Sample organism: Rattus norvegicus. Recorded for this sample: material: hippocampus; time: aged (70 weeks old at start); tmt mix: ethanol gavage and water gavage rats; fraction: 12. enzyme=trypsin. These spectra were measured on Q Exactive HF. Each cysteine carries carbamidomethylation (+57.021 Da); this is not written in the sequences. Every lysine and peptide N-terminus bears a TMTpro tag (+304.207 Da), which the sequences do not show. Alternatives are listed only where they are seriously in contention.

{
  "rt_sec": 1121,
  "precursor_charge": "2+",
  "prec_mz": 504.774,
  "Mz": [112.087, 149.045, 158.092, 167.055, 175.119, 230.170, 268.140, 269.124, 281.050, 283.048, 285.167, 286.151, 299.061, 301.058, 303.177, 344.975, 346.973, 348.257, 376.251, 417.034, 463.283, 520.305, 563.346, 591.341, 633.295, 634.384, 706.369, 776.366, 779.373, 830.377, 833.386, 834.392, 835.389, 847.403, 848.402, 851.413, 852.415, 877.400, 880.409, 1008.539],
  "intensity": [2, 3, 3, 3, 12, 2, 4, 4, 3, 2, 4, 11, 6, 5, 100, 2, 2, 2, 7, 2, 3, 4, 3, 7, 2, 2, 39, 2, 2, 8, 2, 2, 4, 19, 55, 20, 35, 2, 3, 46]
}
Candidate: ASGADQR
Confidence in the match: 99%
Mods: only the fixed ones
Monoisotopic mass: 1007.5321 Da
Intensity explained: 56%
Cleavages seen: 6 of 6
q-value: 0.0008
Protein: Microtubule-associated protein 6 (Map6, Q63560)
Taxon: Rattus norvegicus
Measured neutral mass: 1007.533 Da
Peak annotations: 303.177: y(2), 1008.539: parent, 706.369: b(5), 175.119: y(1), 286.151: y(2)-NH3, 376.251: b(1), 591.341: b(4), 520.305: b(3), 285.167: y(2)-H2O, 463.283: b(2), 563.346: a(4), 158.092: y(1)-NH3, 633.295: y(6), 112.087: imm(R-NH3), 348.257: a(1)